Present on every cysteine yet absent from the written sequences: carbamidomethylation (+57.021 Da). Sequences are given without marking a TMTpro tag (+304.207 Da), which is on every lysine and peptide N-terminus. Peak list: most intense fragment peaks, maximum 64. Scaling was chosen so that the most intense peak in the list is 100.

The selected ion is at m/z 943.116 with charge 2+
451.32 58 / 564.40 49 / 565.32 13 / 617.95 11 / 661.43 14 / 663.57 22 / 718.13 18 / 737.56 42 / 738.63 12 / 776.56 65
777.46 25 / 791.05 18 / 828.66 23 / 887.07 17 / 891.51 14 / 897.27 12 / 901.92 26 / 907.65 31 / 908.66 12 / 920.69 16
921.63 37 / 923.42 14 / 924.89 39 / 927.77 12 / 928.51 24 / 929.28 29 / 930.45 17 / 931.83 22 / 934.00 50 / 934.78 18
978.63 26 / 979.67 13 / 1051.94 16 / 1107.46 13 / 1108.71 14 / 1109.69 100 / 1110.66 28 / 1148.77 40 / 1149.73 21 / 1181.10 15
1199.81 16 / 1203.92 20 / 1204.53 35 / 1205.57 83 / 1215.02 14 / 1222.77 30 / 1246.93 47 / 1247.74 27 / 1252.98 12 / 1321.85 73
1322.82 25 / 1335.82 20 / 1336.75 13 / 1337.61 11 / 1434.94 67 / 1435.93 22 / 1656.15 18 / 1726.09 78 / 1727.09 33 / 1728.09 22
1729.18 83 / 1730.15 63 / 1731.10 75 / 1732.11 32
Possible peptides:
1. KGISDLVLK | 0.99
Monoisotopic mass: 1884.2230 Da | Intensity explained: 43% | Cleavages seen: 7 of 8 | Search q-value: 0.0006 | Protein: ATP-binding cassette sub-family D member 3 (ABCD3, P28288) | Protein positions: 535-543 | Precursor neutral mass: 1884.217 Da
Labelled peaks: y1 (451.32) | y2 (564.40) | y2 iso1 (565.32) | b7²⁺ (661.43) | y3 (663.57) | b8²⁺ (718.13) | b1 (737.56) | b1 iso1 (738.63) | y4 (776.56) | y5 (891.51) | b3 (907.65) | b3 iso1 (908.66) | prec-H2O²⁺ (934.00) | y6 (978.63) | y6 iso1 (979.67) | b5 (1109.69) | b5 iso1 (1110.66) | y8 (1148.77) | y8 iso1 (1149.73) | b6 (1222.77) | b7 (1321.85) | b7 iso1 (1322.82) | b8 (1434.94) | b8 iso1 (1435.93)

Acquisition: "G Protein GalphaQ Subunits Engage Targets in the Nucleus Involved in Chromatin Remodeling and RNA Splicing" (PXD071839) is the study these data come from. Source species: Homo sapiens. Enzymatic digestion was performed using trypsin. Acquisition: CID on Orbitrap Fusion. Low-resolution MS/MS; allow 0.5 m/z on fragment masses.